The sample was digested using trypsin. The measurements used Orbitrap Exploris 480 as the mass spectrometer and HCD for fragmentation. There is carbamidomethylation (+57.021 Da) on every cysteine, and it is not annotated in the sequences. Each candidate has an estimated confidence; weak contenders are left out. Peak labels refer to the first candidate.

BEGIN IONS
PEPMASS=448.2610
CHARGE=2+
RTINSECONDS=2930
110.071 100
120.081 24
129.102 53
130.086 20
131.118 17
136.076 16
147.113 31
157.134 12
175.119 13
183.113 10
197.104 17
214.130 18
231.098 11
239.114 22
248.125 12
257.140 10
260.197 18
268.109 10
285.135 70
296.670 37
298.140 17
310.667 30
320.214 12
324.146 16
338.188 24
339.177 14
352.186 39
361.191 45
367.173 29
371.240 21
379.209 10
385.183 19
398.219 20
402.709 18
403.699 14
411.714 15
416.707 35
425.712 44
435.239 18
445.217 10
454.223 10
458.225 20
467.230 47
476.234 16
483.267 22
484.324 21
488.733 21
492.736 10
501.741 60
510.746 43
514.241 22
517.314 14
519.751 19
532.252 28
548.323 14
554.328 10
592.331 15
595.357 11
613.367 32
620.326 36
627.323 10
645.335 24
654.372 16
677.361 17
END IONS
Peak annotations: imm H at 110.071, y1-H2O+ at 129.102, y1+ at 147.113, y1-NH3+ at 130.086, y2+ at 260.197, y5+ at 654.372, y4+ at 517.314, b3+ at 379.209
First choice: LQHWALK [0.45]; or none of these [0.55]